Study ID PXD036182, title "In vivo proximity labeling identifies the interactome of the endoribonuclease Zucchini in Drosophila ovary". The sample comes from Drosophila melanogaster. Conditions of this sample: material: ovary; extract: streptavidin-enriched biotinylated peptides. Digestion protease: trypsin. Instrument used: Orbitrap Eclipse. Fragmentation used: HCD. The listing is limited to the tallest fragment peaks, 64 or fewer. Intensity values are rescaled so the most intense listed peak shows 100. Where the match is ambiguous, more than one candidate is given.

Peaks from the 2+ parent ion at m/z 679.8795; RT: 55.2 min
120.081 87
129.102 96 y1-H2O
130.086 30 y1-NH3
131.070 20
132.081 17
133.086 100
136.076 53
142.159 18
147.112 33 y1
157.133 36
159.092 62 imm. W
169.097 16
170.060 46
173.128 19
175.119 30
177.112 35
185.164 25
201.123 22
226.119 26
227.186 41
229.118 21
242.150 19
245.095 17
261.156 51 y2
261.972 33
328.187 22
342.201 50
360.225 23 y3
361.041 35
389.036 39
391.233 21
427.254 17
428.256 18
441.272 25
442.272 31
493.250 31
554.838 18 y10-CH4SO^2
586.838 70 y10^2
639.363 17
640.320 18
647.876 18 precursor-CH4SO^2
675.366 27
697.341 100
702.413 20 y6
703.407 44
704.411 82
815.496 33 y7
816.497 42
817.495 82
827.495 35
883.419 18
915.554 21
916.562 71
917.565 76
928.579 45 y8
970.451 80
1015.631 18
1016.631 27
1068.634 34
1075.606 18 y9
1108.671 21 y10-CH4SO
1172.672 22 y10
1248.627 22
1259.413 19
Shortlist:
1. WPM[+15.9949]LIQTLVNK	99%
Error: +1.2 ppm | Bond coverage: 8 of 10 | Protein: Importin subunit beta (Fs(2)Ket, O18388) | Taxon: Drosophila melanogaster | Order not fixed by the main ion series: Q6-L8
Further peaks fit a co-eluting peptide: LDIVVIGSVVVSR (2+), giving y1 175.119, b2 229.118, b3 342.201, b4 441.272, y7 703.407, y8 816.497, y9 915.554